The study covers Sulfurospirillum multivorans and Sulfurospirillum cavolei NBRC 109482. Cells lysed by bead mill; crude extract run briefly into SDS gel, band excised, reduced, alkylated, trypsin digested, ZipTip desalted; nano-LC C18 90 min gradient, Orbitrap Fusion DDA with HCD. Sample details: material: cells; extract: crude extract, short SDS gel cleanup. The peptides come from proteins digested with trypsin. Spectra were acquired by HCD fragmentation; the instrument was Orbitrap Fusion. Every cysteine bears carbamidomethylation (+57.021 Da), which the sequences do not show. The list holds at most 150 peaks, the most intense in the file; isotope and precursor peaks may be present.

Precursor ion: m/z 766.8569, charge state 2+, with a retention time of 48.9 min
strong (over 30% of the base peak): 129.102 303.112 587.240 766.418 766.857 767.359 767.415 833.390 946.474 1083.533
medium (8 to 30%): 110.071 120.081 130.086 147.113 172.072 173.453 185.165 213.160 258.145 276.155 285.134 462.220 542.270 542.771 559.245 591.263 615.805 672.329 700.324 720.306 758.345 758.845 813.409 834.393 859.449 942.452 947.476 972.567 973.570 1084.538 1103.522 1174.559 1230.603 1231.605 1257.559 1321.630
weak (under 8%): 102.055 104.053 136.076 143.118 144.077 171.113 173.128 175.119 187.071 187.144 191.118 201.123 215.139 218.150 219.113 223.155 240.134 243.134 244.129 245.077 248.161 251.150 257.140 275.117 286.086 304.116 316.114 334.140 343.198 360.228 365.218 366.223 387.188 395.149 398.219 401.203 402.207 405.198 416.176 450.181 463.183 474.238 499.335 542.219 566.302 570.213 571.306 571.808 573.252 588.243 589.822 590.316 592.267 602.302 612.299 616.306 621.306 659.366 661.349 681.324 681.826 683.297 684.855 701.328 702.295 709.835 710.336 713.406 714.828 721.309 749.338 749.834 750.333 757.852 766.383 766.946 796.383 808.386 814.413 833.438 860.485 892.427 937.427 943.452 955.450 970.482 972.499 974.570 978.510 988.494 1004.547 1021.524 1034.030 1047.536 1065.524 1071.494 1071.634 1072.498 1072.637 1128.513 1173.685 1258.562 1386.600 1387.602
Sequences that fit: {"NGMFHIIEEGEEK": "almost certain, 99%"}
Molecular formula: C66H101N17O23S
Monoisotopic mass: 1531.6977 Da
Precursor mass error: +1.0 ppm
Explained intensity: 66%
From protein: Methyl-accepting chemotaxis protein (SMUL_0302, A0AA86AJU1)
Protein's organism: Sulfurospirillum multivorans
Annotation: 147.113 y1, 276.155 y2, 405.198 y3, 462.220 y4, 591.263 y5, 720.306 y6, 833.390 y7, 946.474 y8, 1083.533 y9, 542.270 y9 2+, 1230.603 y10, 615.805 y10 2+, 681.324 y11 2+, 709.835 y12 2+, 172.072 b2, 303.112 b3, 450.181 b4, 587.240 b5, 700.324 b6, 813.409 b7, 942.452 b8, 1071.494 b9, 1128.513 b10, 1257.559 b11, 1386.600 b12, 129.102 y1-H2O, 130.086 y1-NH3, 258.145 y2-H2O, 387.188 y3-H2O, 573.252 y5-H2O, 702.295 y6-H2O, 1065.524 y9-H2O, 286.086 b3-NH3, 570.213 b5-NH3, 683.297 b6-NH3, 796.383 b7-NH3, 144.077 a2, 275.117 a3, 559.245 a5, 672.329 a6, 757.852 p-H2O 2+, 758.345 p-NH3 2+, 766.857 p 2+, 187.071 int(EG), 215.139 int(IE-CO), 223.155 int(HI-CO), 243.134 int(IE), 251.150 int(HI), 257.140 int(FH-CO), 285.134 int(FH), 316.114 int(EEG), 398.219 int(FHI), 416.176 int(MFH), 102.055 imm(E), 104.053 imm(M), 110.071 imm(H), 120.081 imm(F), 304.116 b3 13C, 542.771 y9 2+ 13C, 588.243 b5 13C, 592.267 y5 13C, 616.306 y10 2+ 13C, 681.826 y11 2+ 13C, 701.328 b6 13C, 710.336 y12 2+ 13C, 721.309 y6 13C, 758.845 p-NH3 2+ 13C, 767.359 p 2+ 13C, 814.413 b7 13C, 834.393 y7 13C, 943.452 b8 13C, 947.476 y8 13C, 1072.498 b9 13C, 1084.538 y9 13C, 1231.605 y10 13C, 1258.562 b11 13C, 1387.602 b12 13C
Likely also present: IVFADEPTANLDTK, 2+, precursor 767.40. Ions: 213.160 b2, 248.161 y2, 360.228 b3, 590.316 y5, 661.349 y6, 859.449 y8, 988.494 y9, 1103.522 y10, 1174.559 y11, 1321.630 y12